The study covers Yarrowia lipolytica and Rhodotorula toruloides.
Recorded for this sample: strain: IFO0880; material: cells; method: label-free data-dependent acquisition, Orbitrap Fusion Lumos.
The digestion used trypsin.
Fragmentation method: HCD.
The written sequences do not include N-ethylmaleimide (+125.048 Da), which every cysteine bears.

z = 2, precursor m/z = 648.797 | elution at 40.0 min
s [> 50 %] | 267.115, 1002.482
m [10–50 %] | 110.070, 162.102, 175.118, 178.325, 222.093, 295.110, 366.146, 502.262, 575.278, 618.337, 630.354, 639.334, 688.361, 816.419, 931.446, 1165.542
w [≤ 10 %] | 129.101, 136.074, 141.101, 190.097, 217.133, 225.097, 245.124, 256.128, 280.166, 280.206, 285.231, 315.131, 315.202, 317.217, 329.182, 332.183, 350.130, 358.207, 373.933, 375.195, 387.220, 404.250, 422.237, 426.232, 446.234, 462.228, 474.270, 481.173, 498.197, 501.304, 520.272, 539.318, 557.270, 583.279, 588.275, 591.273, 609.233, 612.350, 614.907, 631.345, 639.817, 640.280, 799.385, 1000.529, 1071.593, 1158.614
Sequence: MYADQIEAAER
Reliability: near certain
Elemental formula: C54H85N15O20S | Share of listed intensity explained: 59% | Precursor neutral mass: 1295.579 Da | Residues the ladder does not order: A9-E10
What each peak is: 1002.482: y9, 267.115: a2, 931.446: y8, 575.278: y5, 688.361: y6, 295.110: b2, 816.419: y7, 175.118: y1, 1165.542: y10, 366.146: b3, 446.234: y4, 799.385: y7-17, 136.074: imm. Y, 375.195: y3, 481.173: b4, 583.279: y10^2, 315.131: int. ADQ, 640.280: precursor-17^2, 609.233: b5, 557.270: y5-18